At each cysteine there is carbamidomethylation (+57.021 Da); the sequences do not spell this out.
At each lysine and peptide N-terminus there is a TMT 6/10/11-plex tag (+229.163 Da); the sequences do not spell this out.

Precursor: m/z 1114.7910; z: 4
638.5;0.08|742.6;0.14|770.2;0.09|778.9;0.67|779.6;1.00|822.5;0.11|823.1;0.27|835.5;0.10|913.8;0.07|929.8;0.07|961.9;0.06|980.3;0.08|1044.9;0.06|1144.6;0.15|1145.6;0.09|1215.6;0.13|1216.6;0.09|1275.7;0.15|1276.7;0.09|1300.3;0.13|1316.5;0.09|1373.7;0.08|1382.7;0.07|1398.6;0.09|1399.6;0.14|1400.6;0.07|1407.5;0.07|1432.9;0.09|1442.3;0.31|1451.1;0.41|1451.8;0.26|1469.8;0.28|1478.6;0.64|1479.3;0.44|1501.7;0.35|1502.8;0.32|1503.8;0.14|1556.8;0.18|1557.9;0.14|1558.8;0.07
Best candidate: NVQQDNSEAGTQPQVQTDAQQTSQSPPSPELTSEENK
Confidence in the match: 0.90
Formula: C177[13C]8H297N51[15N]2O74
Mass error: +0.8 ppm
Share of listed intensity explained: 51%
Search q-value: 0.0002
Protein match: Heat shock protein 105 kDa (HSPH1, Q92598)
Protein's organism: Homo sapiens
Observed mass: 4455.135 Da
Order not shown by the fragments: N1-E8, G10-T11, P13-V15, Q16-Q20, Q21-Q24, P26-S28, P29-T32, S33-K37
What each peak is: 638.5 -> y9^2; 778.9 -> y12^2; 822.5 -> y13^2; 835.5 -> y5; 1044.9 -> y17^2; 1144.6 -> b8; 1145.6 -> b8 13C; 1215.6 -> b9; 1216.6 -> b9 13C; 1275.7 -> y9; 1276.7 -> y9 13C; 1316.5 -> y22^2; 1373.7 -> b11; 1407.5 -> b24^2; 1451.1 -> b25^2; 1478.6 -> y25^2; 1501.7 -> b12; 1502.8 -> b12 13C; 1556.8 -> y12; 1557.9 -> y12 13C

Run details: Sample species: Homo sapiens. Sample conditions: run type: fraction series; strain: Jurkat; material: cells; health: T-cell acute lymphoblastic leukemia cell line; time: 4 hours; tmt channels: vehicle (DMSO) x3, ALV1 1 µM, ALV2 1 µM; fraction: 23. The protein sample was treated with trypsin for digestion. Measured on Orbitrap Fusion Lumos (CID). Expect fragment mass errors of up to 0.5 m/z.